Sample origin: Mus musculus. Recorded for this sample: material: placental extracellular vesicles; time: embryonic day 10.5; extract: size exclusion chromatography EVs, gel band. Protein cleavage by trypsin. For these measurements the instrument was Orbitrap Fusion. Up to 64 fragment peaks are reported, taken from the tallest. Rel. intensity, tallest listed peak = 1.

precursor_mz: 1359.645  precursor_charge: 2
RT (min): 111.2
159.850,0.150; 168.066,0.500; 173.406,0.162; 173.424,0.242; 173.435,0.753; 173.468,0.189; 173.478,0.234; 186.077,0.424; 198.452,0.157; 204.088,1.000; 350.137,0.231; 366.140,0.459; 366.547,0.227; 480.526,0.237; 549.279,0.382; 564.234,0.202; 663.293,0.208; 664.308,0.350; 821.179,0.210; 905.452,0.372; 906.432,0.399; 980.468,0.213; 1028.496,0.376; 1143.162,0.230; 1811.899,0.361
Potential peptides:
- GEYVDVPFPNQYQYIAAVDYNPR	90%
Modifications: none
Calculated mass: 2717.2762 Da
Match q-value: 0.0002
Protein match: Adhesion G protein-coupled receptor L2 (Adgrl2, Q8JZZ7)
Residues: 355-377
Protein's organism: Mus musculus
Observed mass: 2717.275 Da
Peak identities: 350.137 b3; 549.279 y4; 564.234 b5; 663.293 b6; 664.308 y5; 905.452 y8; 906.432 y15^2+; 1028.496 y17^2+; 1811.899 y15